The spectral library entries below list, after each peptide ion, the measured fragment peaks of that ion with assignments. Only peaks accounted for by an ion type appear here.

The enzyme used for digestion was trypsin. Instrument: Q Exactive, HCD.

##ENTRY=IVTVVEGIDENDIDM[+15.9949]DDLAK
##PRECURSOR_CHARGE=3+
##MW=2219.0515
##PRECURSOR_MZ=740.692
mz	Rel. Int.	Annotation
1409.56	163	y12
1345.58	98	y12-64
1165.51	161	y10
1151.60	161	b11-18
1101.51	90	y10-64
1051.46	198	y9
987.47	144	y9-64
936.43	291	y8
872.44	180	y8-64
823.35	999	y7
759.35	556	y7-64
708.32	280	y6
698.41	126	b7
680.40	92	b7-18
644.33	105	y6-64
561.29	229	y5
512.34	92	b5
493.12	150	internal DM[+15.9949]DD
474.15	174	internal DEND
446.26	181	y4
415.18	121	internal EGID
413.28	235	b4
395.27	347	b4-18
378.10	102	internal DM[+15.9949]D
331.23	132	y3
314.21	307	b3
300.19	161	internal VTV
296.20	344	b3-18
286.14	232	internal VEG
282.18	112	internal VTV-18
245.08	226	internal DE
229.12	222	internal VE
218.15	267	y2
213.16	406	b2
201.12	547	y2-17
185.16	738	a2
147.11	187	y1
END
Probability: 99%

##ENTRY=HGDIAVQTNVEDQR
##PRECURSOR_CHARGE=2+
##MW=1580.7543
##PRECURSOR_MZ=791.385
mz	Rel. Int.	Annotation
1445.70	339	y13 M+1
1444.70	270	y13
1388.68	257	y12 M+1
1387.68	186	y12
1279.59	208	b12
1272.65	164	y11
1159.56	375	y10
1088.53	352	y9
989.46	473	y8
971.45	81	y8-18
861.40	252	y7
782.37	58	parent-18^2+
721.36	84	b7
593.30	298	b6
565.31	73	a6
494.23	389	b5
466.24	57	a5
423.20	304	b4
395.20	242	a4
310.11	402	b3
303.18	999	y2
292.10	86	b3-18
216.10	43	internal TN
195.09	443	b2
175.12	92	y1
END
Probability: 99%

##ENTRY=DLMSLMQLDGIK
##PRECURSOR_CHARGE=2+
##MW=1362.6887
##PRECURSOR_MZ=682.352
mz	Rel. Int.	Annotation
1135.59	199	y10
1117.57	20	y10-18
1004.54	535	y9
987.52	18	y9-17
986.54	29	y9-18
917.51	246	y8
804.43	548	y7
673.39	188	y6
656.37	72	y6-17
655.38	22	y6-18
545.33	177	y5
542.26	24	b5-18
488.22	17	internal MQLD
460.22	21	internal SLMQ
447.19	83	b4
432.24	186	y4
429.18	141	b4-18
414.20	19	internal QLDG
373.19	33	internal LMQ
360.16	92	b3
342.15	19	b3-18
332.16	78	a3
317.22	245	y3
286.14	21	internal LDG
260.19	12	y2
260.11	89	internal MQ
245.13	13	internal LM
229.12	638	b2
219.08	69	internal MS
217.14	23	internal LM-28
201.12	999	a2
201.07	26	internal MS-18
191.08	27	internal MS-28
147.11	104	y1
END
Probability: 99%

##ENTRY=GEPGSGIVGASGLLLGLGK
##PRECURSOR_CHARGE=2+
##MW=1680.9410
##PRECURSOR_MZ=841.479
mz	Rel. Int.	Annotation
1495.89	69	y17
1398.84	78	y16
1342.81	75	y15 M+1
1341.80	70	y15
1254.78	175	y14
1197.75	122	y13
1084.67	856	y12
985.60	999	y11
928.58	170	y10
857.54	263	y9
770.51	127	y8
748.45	831	y17^2+
739.44	96	y17-18^2+
697.35	93	b8
600.41	177	y6
598.28	151	b7
580.27	72	b7-18
570.29	76	a7
511.29	326	internal PGSGIV
487.32	284	y5
485.20	82	b6
484.30	53	y11-18^2+
428.18	79	b5
412.22	533	internal PGSGI
374.24	439	y4
317.22	91	y3
299.13	367	internal PGSG
258.14	70	internal SGI
242.11	226	internal PGS
204.13	227	y2
187.07	55	b2
159.08	54	a2
155.08	137	internal PG
147.11	48	y1
END
Probability: 99%

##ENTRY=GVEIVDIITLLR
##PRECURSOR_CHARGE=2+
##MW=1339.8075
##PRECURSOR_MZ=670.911
mz	Rel. Int.	Annotation
1185.73	167	y10 M+1
1184.72	158	y10
1167.72	28	b11 M+1
1166.71	27	b11
1055.68	334	y9
942.60	995	y8
925.59	15	y8-18 M+1
924.58	15	y8-18
843.53	999	y7
826.51	21	y7-17
825.52	15	y7-18
728.50	426	y6
726.40	17	b7
662.41	21	parent-18^2+ M+1
661.90	21	parent-18^2+
615.42	403	y5
613.32	25	b6
502.33	260	y4
498.29	29	b5
485.31	20	y4-17
470.30	37	a5
457.23	39	internal EIVD
443.25	22	internal DIIT
401.29	67	y3
399.22	195	b4
384.26	22	y3-17
381.21	19	b4-18
371.23	80	a4
342.20	44	internal VEI
328.22	20	internal IIT
328.19	63	internal IVD
324.19	33	internal VEI-18
310.21	22	internal IIT-18
288.20	75	y2
286.14	706	b3
271.18	49	y2-17
258.14	24	a3
243.13	93	internal EI
229.12	41	internal VE
225.12	20	internal EI-18
215.14	174	internal IT
213.16	21	internal IV
201.12	29	internal VE-28
197.13	60	internal IT-18
185.16	36	internal IV-28
175.12	132	y1
157.10	555	b2
END
Probability: 99%